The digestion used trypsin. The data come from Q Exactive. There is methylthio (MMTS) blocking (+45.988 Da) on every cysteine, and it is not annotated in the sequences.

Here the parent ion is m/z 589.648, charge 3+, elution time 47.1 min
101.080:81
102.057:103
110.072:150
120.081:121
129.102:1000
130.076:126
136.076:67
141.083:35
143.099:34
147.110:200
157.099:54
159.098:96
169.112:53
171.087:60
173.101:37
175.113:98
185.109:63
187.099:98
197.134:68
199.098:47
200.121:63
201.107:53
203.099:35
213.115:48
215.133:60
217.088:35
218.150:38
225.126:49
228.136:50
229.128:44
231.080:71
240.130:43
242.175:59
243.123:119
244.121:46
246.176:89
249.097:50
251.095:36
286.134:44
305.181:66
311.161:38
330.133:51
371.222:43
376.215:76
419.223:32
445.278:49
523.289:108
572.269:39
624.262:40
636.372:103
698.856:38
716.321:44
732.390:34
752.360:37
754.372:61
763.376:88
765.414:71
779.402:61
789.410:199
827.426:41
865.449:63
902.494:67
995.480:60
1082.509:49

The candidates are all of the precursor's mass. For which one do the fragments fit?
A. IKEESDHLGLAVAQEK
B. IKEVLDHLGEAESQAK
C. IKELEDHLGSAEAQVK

Answer: C

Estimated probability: 99%
What each peak is: {"147.11": "y1 +K", "246.18": "y2 +V", "445.28": "y4 +AQ", "732.39": "y7 +SAE", "789.41": "y8 +G", "902.49": "y9 +L", "698.86": "y13^2", "763.38": "y14^2 +E", "827.43": "y15^2 +K", "371.22": "b3 +IKE", "865.45": "b7", "129.10": "y1-18", "754.37": "y14-18^2", "110.07": "imm(H)"}
Likely co-fragmented peptide: KAGGEESGSTTELFASAK [z=3] - y2 218.15, y3 305.18, y5 523.29, b6 572.27, y6 636.37, b8 716.32, y7 765.41